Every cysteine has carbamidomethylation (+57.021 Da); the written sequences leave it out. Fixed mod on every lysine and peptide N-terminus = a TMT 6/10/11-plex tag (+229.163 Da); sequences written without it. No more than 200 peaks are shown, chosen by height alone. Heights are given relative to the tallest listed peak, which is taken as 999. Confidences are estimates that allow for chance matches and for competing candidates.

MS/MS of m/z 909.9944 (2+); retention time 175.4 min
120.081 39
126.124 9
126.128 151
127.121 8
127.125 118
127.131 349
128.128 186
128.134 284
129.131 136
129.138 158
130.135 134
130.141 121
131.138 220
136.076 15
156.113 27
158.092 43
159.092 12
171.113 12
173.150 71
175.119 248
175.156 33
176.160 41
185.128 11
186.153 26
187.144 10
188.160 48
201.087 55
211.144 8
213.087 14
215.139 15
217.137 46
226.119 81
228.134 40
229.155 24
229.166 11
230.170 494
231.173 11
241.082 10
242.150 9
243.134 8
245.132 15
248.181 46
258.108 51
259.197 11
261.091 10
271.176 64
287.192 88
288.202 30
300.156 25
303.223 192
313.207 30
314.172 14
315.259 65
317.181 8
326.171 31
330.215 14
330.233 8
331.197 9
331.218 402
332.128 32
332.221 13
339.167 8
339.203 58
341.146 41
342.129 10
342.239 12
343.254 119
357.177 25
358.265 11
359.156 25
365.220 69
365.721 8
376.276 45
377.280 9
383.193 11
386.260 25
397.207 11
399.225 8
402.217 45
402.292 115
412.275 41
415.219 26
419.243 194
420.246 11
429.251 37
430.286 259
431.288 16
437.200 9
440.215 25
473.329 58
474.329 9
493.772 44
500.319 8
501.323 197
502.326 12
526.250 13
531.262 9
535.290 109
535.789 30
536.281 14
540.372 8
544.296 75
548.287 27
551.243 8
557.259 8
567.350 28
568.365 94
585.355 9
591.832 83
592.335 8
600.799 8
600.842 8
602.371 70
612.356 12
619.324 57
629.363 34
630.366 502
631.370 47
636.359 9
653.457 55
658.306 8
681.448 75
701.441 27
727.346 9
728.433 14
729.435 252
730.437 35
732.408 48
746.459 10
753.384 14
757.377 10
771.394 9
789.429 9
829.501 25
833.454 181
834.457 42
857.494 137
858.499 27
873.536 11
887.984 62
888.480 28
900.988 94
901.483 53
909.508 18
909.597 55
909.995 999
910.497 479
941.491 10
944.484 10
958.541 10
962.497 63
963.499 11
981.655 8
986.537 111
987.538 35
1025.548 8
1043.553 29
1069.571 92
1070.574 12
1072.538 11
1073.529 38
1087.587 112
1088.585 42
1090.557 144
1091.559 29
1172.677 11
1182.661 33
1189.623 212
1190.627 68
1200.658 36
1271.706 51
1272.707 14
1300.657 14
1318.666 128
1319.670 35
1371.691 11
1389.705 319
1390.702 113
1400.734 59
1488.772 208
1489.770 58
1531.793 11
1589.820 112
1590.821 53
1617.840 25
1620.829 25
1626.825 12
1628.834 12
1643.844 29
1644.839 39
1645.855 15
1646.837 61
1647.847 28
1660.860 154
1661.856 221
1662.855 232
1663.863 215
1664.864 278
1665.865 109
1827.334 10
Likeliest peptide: TVAEVQETLAEMIR
Confidence in the match: 99%
Chemical formula: C75[13C]4H136N19[15N]O26S; Bonds covered: 13 of 13; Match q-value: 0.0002; Source protein: Gem-associated protein 5 (GEMIN5, Q8TEQ6); Protein positions: 1373-1386; Species: Homo sapiens; Stretches of unproven order: none
Peak labels:
910.00 prec(2+)
630.37 b4
230.17 cleaved tag
910.50 prec(2+) isotope
331.22 b1
127.13 tag reporter
1389.71 y12
128.13 tag reporter
430.29 b2
729.44 b5
175.12 y1
131.14 tag reporter
1189.62 y10
1488.77 y13
501.32 b3
419.24 y3
303.22 a1
128.13 tag reporter
833.45 y7
129.14 tag reporter
126.13 tag reporter
1090.56 y9
857.49 b6
129.13 tag reporter
130.14 tag reporter
1318.67 y11
130.14 tag reporter
127.13 tag reporter
402.29 a2
1390.70 y12 isotope
1087.59 b8
986.54 b7
900.99 prec-H2O(2+)
1069.57 b8-H2O
602.37 a4
1190.63 y10 isotope
271.18 y2-NH3
962.50 y8
1489.77 y13 isotope
473.33 a3
619.32 y5
201.09 internal-AE
901.48 prec-H2O(2+) isotope
1271.71 b10
258.11 internal-QE
732.41 y6
631.37 b4 isotope
217.14 internal-MI-CO
402.22 y3-NH3
158.09 y1-NH3
1088.59 b8 isotope
834.46 y7 isotope
341.15 internal-QET-H2O
412.28 b2-H2O
228.13 internal-VQ
1073.53 y9-NH3
1200.66 b9
730.44 b5 isotope
987.54 b7 isotope
1319.67 y11 isotope
1182.66 b9-H2O
332.13 internal-AEM
288.20 y2
1091.56 y9 isotope
548.29 y4
701.44 a5
858.50 b6 isotope
415.22 internal-ETLA
300.16 internal-VAE
357.18 internal-EVQ
829.50 a6
359.16 internal-QET
431.29 b2 isotope
215.14 internal-TL
245.13 internal-MI
1272.71 b10 isotope
1300.66 y11-H2O
314.17 internal-LAE
332.22 b1 isotope
612.36 b4-H2O
502.33 b3 isotope
1070.57 b8-H2O isotope
171.11 internal-VA
1172.68 a9
420.25 y3 isotope
963.50 y8 isotope
1072.54 y9-H2O
231.17 cleaved tag isotope
185.13 internal-LA
1531.79 b12
1371.69 y12-H2O
944.48 y8-H2O
261.09 internal-EM
187.14 internal-TL-CO
958.54 a7
126.12 tag reporter
531.26 y4-NH3
474.33 a3 isotope
339.17 internal-EVQ-H2O
127.12 tag reporter
399.23 internal-VAEV

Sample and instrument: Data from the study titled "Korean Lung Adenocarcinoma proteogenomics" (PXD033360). The sample was obtained from Homo sapiens. Conditions of this sample: material: lung tissue; clinical group: never-smoker lung adenocarcinoma without EGFR or ALK alteration; extract: tryptic peptides, high-pH reversed-phase fraction, global proteome; fraction: 21. Enzyme: trypsin. Instrument: Q Exactive (fragmentation by HCD).